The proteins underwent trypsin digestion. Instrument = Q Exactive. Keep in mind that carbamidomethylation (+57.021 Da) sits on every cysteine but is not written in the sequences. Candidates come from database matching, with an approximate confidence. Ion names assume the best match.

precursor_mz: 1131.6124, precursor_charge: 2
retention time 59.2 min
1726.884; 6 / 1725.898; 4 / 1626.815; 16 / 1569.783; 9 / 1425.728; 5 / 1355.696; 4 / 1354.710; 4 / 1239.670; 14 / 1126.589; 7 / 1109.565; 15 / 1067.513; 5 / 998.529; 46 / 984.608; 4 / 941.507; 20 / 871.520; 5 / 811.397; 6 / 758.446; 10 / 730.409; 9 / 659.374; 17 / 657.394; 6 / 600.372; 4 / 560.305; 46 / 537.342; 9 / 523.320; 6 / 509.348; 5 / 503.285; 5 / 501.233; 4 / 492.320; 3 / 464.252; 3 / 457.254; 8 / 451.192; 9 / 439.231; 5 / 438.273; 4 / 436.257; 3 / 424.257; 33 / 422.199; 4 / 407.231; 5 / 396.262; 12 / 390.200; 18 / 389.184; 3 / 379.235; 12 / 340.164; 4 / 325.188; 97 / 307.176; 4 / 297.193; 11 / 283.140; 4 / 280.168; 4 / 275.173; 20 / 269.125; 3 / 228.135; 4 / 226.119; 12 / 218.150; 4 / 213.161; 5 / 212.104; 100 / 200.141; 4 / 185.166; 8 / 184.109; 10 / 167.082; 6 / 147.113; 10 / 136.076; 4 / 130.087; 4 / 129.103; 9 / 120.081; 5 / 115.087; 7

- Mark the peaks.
  y1-H2O (129.103) | y1-NH3 (130.087) | y1 (147.113) | internal-PN-CO (184.109) | a2 (185.166) | y2-H2O (200.141) | internal-PN (212.104) | b2 (213.161) | y2 (218.150) | internal-NL (228.135) | internal-GPN (269.125) | y3 (275.173) | internal-QGP (283.140) | internal-LPN (325.188) | internal-GPNA (340.164) | y4 (390.200) | a4 (396.262) | b4-NH3 (407.231) | b4 (424.257) | internal-LPNL (438.273) | internal-PNAVG (439.231) | y5 (503.285) | a5 (509.348) | b5 (537.342) | y6 (560.305) | y7 (659.374) | y8 (730.409) | y10 (941.507) | y11 (998.529) | y12-NH3 (1109.565) | y12 (1126.589) | y13 (1239.670) | y14 (1354.710) | y15 (1425.728) | y17 (1569.783) | y18 (1626.815)

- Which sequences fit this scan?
  VLPNLVGGSADLQGPNAVGIDGAK
Reliability: very strong
Could also be: -
Likely interfering peptide: FGSNGNWETEGKSDYEGSPQYALITGPATLAK, 3+, precursor 1130.21. Ions: y6 (600.372) | y7 (657.394) | y8 (758.446) | y10 (984.608)